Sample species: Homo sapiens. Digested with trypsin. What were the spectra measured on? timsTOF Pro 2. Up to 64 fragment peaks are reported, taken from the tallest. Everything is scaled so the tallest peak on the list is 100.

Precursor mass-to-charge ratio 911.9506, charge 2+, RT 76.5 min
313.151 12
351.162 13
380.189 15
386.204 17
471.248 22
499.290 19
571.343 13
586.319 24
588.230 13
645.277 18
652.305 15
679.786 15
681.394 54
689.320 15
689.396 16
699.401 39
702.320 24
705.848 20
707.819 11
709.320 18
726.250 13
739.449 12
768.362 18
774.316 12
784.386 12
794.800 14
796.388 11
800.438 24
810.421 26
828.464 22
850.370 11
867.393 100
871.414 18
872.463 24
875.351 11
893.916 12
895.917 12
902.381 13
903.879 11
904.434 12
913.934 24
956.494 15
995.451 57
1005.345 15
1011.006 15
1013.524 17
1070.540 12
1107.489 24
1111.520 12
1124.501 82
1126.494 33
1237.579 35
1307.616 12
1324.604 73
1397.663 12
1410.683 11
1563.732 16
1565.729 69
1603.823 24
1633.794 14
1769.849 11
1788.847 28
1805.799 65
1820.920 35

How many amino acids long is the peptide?
17 residues.

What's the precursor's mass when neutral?
1821.887 Da, obtained as 2 × (m/z − 1.00728).

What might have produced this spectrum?
SGLQLSLEQGTGENSFR (0.99)

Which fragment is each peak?
386.204 -> b4, 499.290 -> b5, 586.319 -> b6, 652.305 -> y5, 681.394 -> b7-H2O, 699.401 -> b7, 709.320 -> y6, 810.421 -> b8-H2O, 850.370 -> y8-NH3, 867.393 -> y8, 956.494 -> b9, 995.451 -> y9, 1013.524 -> b10, 1107.489 -> y10-NH3, 1124.501 -> y10, 1237.579 -> y11, 1324.604 -> y12, 1397.663 -> b14-NH3, 1565.729 -> y14

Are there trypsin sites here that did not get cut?
None.

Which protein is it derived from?
Nuclear autoantigen Sp-100 (SP100, P23497), residues 166 to 182.

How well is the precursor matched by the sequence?
The computed m/z is 911.9501; the error is therefore +0.5 ppm.

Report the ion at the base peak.
At m/z 867.393: y8, corresponding to the last 8 residues (GTGENSFR), charge 1+.